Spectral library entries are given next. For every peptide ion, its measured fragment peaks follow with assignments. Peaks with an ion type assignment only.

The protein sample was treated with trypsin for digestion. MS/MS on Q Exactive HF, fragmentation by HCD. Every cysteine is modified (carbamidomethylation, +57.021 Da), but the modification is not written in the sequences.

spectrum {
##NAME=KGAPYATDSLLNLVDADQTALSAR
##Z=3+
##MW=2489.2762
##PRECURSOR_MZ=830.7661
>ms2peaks
* 175.119 (I=8.9) y1+
* 200.139 (I=7.8) int. LN-CO
* 228.134 (I=22.6) int. LN
* 246.155 (I=13.0) y2+
* 257.161 (I=8.4) b3+
* 332.161 (I=3.2) int. APY
* 333.187 (I=32.1) y3+
* 341.219 (I=3.4) int. LLN
* 446.273 (I=15.1) y4+
* 493.749 (I=4.0) b10-H2O++
* 502.756 (I=3.5) b10++
* 517.311 (I=18.5) y5+
* 559.298 (I=10.2) b11++
* 588.314 (I=4.1) b6+
* 616.321 (I=16.7) b12++
* 618.358 (I=22.9) y6+
* 664.353 (I=3.5) b13-NH3++
* 672.862 (I=26.5) b13++
* 746.420 (I=20.5) y7+
* 861.440 (I=24.2) y8+
* 873.413 (I=7.4) b9-H2O+
* 891.417 (I=13.5) b9+
* 932.481 (I=27.0) y9+
* 1004.505 (I=42.5) b10+
* 1029.490 (I=3.7) y10-H2O+
* 1047.505 (I=100.0) y10+
* 1117.585 (I=26.0) b11+
* 1146.573 (I=44.4) y11+
* 1214.597 (I=3.6) b12-NH3+
* 1231.628 (I=29.2) b12+
* 1259.655 (I=4.1) y12+
* 1344.711 (I=12.4) b13+
* 1373.703 (I=4.5) y13+
* 1443.772 (I=3.3) b14+
}
How sure: 0.99

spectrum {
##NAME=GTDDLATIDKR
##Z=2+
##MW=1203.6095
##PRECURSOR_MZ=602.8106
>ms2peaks
* 131.082 (I=15.0) a2+
* 141.066 (I=13.1) b2-H2O+
* 159.076 (I=21.2) b2+
* 175.119 (I=21.1) y1+
* 201.123 (I=7.0) int. DL-CO
* 229.119 (I=2.7) int. DL
* 256.092 (I=15.1) b3-H2O+
* 274.103 (I=3.9) b3+
* 300.156 (I=8.7) int. DLA
* 303.214 (I=92.4) y2+
* 332.110 (I=9.1) int. TDD
* 344.146 (I=7.3) int. DDL
* 371.120 (I=9.2) b4-H2O+
* 389.130 (I=31.5) b4+
* 408.750 (I=9.6) y7++
* 418.243 (I=14.9) y3+
* 466.262 (I=4.5) y8++
* 474.221 (I=20.5) a5+
* 484.206 (I=10.4) b5-H2O+
* 502.214 (I=11.2) b5+
* 523.779 (I=13.4) y9++
* 531.324 (I=16.5) y4+
* 555.241 (I=9.7) b6-H2O+
* 593.810 (I=3.8) parent-H2O++
* 632.372 (I=58.6) y5+
* 685.399 (I=4.2) y6-H2O+
* 703.410 (I=100.0) y6+
* 816.494 (I=24.1) y7+
* 931.519 (I=11.4) y8+
* 1046.542 (I=19.8) y9+
}
How sure: 0.99

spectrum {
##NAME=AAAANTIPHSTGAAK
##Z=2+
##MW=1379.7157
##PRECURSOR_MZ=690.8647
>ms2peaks
* 115.087 (I=4.5) a2+
* 129.102 (I=2.0) y1-H2O+
* 130.086 (I=1.2) y1-NH3+
* 143.082 (I=14.0) b2+
* 147.112 (I=1.6) y1+
* 214.119 (I=27.2) b3+
* 216.098 (I=2.0) int. NT
* 218.150 (I=4.9) y2+
* 235.118 (I=1.2) int. PH
* 257.160 (I=4.5) a4+
* 269.124 (I=3.7) int. ANT-H2O
* 285.156 (I=10.4) b4+
* 287.135 (I=2.0) int. ANT
* 328.161 (I=3.7) int. AAAN
* 346.204 (I=1.3) y4+
* 358.172 (I=4.3) int. AANT
* 382.166 (I=1.2) b5-NH3+
* 384.702 (I=1.6) y8++
* 399.196 (I=3.6) b5+
* 447.254 (I=4.7) y5+
* 482.235 (I=9.2) b6-H2O+
* 483.223 (I=5.8) b6-NH3+
* 500.248 (I=7.5) b6+
* 534.287 (I=8.2) y6+
* 584.306 (I=3.7) y12++
* 595.318 (I=9.0) b7-H2O+
* 596.308 (I=8.0) b7-NH3+
* 613.331 (I=1.2) b7+
* 619.817 (I=2.8) y13++
* 671.346 (I=4.8) y7+
* 681.860 (I=1.5) parent-H2O++
* 682.353 (I=3.9) parent-NH3++
* 750.385 (I=5.3) y8-H2O+
* 768.400 (I=100.0) y8+
* 881.486 (I=10.5) y9+
* 982.534 (I=10.3) y10+
* 1078.554 (I=1.2) y11-H2O+
* 1096.572 (I=13.1) y11+
* 1163.581 (I=1.1) b13+
* 1167.605 (I=3.8) y12+
* 1238.629 (I=1.5) y13+
}
How sure: 0.99

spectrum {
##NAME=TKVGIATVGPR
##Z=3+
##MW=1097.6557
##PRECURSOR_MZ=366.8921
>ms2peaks
* 127.086 (I=2.8) int. GP-CO
* 129.102 (I=42.3) int. VG-CO
* 155.082 (I=3.1) int. GP
* 157.097 (I=3.3) int. VG
* 173.092 (I=2.5) int. AT
* 173.128 (I=21.5) int. TV-CO
* 175.119 (I=26.3) y1+
* 201.123 (I=14.0) int. TV
* 214.634 (I=3.9) y4++
* 230.150 (I=5.6) b2+
* 255.145 (I=2.9) y2-NH3+
* 256.152 (I=3.8) y5-H2O++
* 270.179 (I=3.1) int. VGI
* 272.170 (I=11.7) y2+
* 312.167 (I=10.9) y3-NH3+
* 327.201 (I=3.0) b7-H2O++
* 329.193 (I=100.0) y3+
* 360.889 (I=2.8) parent-H2O+++
* 386.239 (I=2.9) b4+
* 411.233 (I=4.0) y4-NH3+
* 428.261 (I=65.7) y4+
* 499.323 (I=11.6) b5+
* 529.309 (I=40.4) y5+
* 552.354 (I=5.0) b6-H2O+
* 570.361 (I=10.3) b6+
* 582.334 (I=18.7) y6-H2O+
* 600.344 (I=5.4) y6+
* 653.399 (I=4.7) b7-H2O+
* 671.412 (I=4.3) b7+
* 695.417 (I=3.2) y7-H2O+
* 752.439 (I=9.4) y8-H2O+
}
How sure: 0.99

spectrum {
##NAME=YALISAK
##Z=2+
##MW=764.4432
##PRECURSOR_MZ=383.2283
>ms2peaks
* 129.102 (I=39.9) y1-H2O+
* 130.086 (I=26.9) y1-NH3+
* 136.076 (I=100.0) imm Y
* 147.113 (I=46.2) y1+
* 201.124 (I=5.5) y2-NH3+
* 207.113 (I=44.7) a2+
* 218.150 (I=16.5) y2+
* 235.108 (I=22.3) b2+
* 305.182 (I=31.3) y3+
* 418.265 (I=19.6) y4+
* 531.351 (I=40.1) y5+
* 602.387 (I=36.7) y6+
}
How sure: 0.99